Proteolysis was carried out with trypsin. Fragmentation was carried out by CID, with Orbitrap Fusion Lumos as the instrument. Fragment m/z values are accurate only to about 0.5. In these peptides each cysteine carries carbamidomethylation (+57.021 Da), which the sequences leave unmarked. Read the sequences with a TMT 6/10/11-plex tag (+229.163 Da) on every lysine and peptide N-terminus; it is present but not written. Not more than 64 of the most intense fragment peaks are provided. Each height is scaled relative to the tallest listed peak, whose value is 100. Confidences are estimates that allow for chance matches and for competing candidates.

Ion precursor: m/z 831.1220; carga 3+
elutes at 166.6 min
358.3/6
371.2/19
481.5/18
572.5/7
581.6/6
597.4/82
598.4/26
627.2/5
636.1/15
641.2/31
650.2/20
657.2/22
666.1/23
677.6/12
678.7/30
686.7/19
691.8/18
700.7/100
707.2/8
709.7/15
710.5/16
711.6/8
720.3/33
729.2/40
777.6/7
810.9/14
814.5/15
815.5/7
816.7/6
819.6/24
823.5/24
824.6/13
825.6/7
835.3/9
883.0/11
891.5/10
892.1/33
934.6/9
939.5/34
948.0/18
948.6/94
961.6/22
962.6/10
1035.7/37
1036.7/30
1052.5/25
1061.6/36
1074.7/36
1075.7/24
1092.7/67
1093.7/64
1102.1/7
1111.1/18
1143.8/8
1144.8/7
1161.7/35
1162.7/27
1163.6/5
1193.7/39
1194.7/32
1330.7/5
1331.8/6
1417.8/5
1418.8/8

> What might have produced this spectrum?
  QLTQNFLSHTGPDLIPEVPR (0.99)

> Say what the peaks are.
y3 at 371.2, y5 at 597.4, y6 at 710.5, y7 at 823.5, y9 at 1035.7, y10 at 1092.7, y11 at 1193.7, y12 at 1330.7, y12^2 at 666.1, y13 at 1417.8, y13^2 at 709.7, b1 at 358.3, b3 at 572.5, b5 at 814.5, b6 at 961.6, b6^2 at 481.5, b7 at 1074.7, b8 at 1161.7, b9^2 at 650.2, b10^2 at 700.7, b11^2 at 729.2, b12^2 at 777.6, b13^2 at 835.3, b14^2 at 891.5, b15^2 at 948.0, b17^2 at 1061.6, b8-18 at 1143.8, y5+i at 598.4, y6+i at 711.6, b5+i at 815.5, y7+i at 824.6, b6+i at 962.6, y9+i at 1036.7, b7+i at 1075.7, b8+i at 1162.7, y11+i at 1194.7

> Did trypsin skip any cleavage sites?
None.

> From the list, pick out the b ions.
b1, b3, b5, b6, b7, b8, b9, b10, b11, b12, b13, b14, b15 and b17.

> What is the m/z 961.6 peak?
The peak at m/z 961.6 is assigned to b6, which represents the first 6 residues (QLTQNF), charge 1+.